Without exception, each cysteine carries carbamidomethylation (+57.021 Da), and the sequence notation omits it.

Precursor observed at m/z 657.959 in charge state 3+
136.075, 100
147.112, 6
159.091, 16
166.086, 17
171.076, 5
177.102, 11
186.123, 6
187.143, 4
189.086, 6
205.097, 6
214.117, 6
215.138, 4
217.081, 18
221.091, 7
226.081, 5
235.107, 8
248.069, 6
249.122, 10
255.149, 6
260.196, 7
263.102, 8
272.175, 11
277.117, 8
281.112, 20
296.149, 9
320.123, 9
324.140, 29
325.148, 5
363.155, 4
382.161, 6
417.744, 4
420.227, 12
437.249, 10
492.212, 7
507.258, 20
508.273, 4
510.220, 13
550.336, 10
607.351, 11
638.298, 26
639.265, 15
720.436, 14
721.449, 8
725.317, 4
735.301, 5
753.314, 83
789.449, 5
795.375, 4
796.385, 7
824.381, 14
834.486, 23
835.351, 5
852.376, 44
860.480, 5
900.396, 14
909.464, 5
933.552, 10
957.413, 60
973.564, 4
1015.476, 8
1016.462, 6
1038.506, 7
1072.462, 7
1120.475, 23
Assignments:
mz,ion
136.075,Y immonium
147.112,y1
159.091,W immonium
177.102,internal-GF-CO
186.123,internal-NV-CO
205.097,internal-GF
214.117,internal-NV
221.091,internal-YG
235.107,internal-FD-CO
248.069,internal-SC
260.196,y2
263.102,internal-FD
296.149,a2
320.123,internal-GFD
420.227,y3
492.212,b3-H2O
507.258,y4
510.220,b3
638.298,y5
639.265,b4
725.317,a5
735.301,b5-H2O
753.314,b5
824.381,a6
835.351,b6-NH3
852.376,b6
900.396,y7
957.413,y8
1072.462,b8
1120.475,y9
Peptide call: HWWENVYGFDMSCIK
Match probability: 0.99
Other possibilities: none close
Matched intensity: 65%
Protein match: Protein arginine N-methyltransferase 1 (PRMT1, Q99873)
Observed mass: 1970.855 Da
Residues whose order the peaks leave open: H1-W3, F9-D10

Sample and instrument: Taxonomy: Homo sapiens. Experimental condition: strain: HCA2-hTert; material: primary fibroblasts; genotype: ATG7 knockout; treatment: heavy SILAC labeling (13C6 Arg, 13C6 Lys); time: 2 days of labeling; medium: SILAC MEM with 15% dialyzed FBS; setting: confluent quiescent culture. How were the ions fragmented? By HCD.